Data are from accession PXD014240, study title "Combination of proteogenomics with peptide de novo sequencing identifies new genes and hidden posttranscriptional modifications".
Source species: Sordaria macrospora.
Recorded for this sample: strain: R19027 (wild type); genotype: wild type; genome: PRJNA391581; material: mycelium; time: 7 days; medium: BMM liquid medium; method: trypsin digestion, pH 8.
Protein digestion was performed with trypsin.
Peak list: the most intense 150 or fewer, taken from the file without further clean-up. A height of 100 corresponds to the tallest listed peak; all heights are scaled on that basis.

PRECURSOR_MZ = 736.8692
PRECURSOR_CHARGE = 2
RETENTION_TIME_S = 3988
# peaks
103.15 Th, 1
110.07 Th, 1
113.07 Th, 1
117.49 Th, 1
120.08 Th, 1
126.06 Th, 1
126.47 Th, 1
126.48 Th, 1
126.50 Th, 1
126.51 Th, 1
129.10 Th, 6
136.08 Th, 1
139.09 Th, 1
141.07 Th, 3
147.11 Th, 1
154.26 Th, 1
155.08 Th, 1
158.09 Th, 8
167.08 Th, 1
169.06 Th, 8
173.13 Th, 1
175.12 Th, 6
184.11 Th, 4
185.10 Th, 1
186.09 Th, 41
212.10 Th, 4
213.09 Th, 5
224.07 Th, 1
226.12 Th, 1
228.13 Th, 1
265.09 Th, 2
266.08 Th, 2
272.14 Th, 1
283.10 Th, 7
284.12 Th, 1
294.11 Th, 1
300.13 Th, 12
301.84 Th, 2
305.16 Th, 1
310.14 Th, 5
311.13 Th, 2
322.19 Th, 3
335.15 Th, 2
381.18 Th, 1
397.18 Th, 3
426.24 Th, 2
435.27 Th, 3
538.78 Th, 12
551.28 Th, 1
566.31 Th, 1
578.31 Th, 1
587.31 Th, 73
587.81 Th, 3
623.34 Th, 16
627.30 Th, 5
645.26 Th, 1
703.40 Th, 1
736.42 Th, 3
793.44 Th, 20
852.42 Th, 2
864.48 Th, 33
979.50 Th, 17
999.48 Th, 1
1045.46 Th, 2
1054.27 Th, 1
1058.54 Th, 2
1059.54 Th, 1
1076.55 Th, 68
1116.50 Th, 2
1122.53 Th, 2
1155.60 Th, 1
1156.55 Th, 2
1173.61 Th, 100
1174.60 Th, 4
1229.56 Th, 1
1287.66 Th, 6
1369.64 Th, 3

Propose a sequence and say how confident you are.
NANPPDAGLGMIFR (99%)

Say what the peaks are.
m/z 120.08: Imm-F
m/z 158.09: a2
m/z 169.06: b2-NH3
m/z 175.12: y1
m/z 184.11: int. NP-CO
m/z 186.09: b2
m/z 212.10: int. NP
m/z 213.09: int. PD
m/z 228.13: int. GLG
m/z 272.14: a3
m/z 283.10: b3-NH3
m/z 284.12: int. PDA
m/z 300.13: b3
m/z 305.16: y2-NH3
m/z 310.14: int. PPD
m/z 322.19: y2
m/z 381.18: int. PPDA
m/z 397.18: b4
m/z 435.27: y3
m/z 538.78: y10++
m/z 551.28: int. PPDAGL
m/z 566.31: y4
m/z 587.31: y11++
m/z 587.81: y11++ 13C
m/z 623.34: y5
m/z 793.44: y7
m/z 864.48: y8
m/z 979.50: y9
m/z 1058.54: y10-H2O
m/z 1059.54: y10-H2O 13C
m/z 1076.55: y10
m/z 1155.60: y11-H2O
m/z 1173.61: y11
m/z 1287.66: y12

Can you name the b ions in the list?
b2, b3 and b4.

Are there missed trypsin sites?
There are none.

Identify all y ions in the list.
y1, y2, y3, y4, y5, y7, y8, y9, y10, y11 and y12.

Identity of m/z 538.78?
The peak at m/z 538.78 comes from y10++, that is, the last 10 residues (PDAGLGMIFR), charge 2+.